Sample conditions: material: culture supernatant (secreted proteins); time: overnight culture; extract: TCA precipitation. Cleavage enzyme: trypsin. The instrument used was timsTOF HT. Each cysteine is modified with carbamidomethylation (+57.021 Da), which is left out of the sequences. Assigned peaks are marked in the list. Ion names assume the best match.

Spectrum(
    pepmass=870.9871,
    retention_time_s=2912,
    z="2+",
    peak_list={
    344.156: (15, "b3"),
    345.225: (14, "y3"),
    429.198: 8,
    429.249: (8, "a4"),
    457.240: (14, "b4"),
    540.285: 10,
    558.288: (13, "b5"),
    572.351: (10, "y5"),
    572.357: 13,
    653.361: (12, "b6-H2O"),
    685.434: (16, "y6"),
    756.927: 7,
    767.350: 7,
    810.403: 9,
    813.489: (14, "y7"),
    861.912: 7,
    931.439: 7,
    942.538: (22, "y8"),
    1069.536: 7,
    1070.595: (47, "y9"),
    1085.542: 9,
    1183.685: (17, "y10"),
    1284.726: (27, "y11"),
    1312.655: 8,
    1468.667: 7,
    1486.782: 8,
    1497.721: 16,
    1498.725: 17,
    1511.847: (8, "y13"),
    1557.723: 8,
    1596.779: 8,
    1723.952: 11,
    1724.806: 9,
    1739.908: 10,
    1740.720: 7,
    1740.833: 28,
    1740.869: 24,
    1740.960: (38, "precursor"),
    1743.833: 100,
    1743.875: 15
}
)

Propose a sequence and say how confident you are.
TQNLTIQEQLNIGIR (confidence 0.99)

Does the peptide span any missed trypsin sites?
Missed sites: 0.

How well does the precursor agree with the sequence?
The theoretical value, m/z 870.9838, yields a relative error of +3.8 ppm.

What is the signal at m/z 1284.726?
The ion y11 accounts for m/z 1284.726: the last 11 residues (TIQEQLNIGIR), charge 1+.

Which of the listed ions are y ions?
y3, y5, y6, y7, y8, y9, y10, y11 and y13.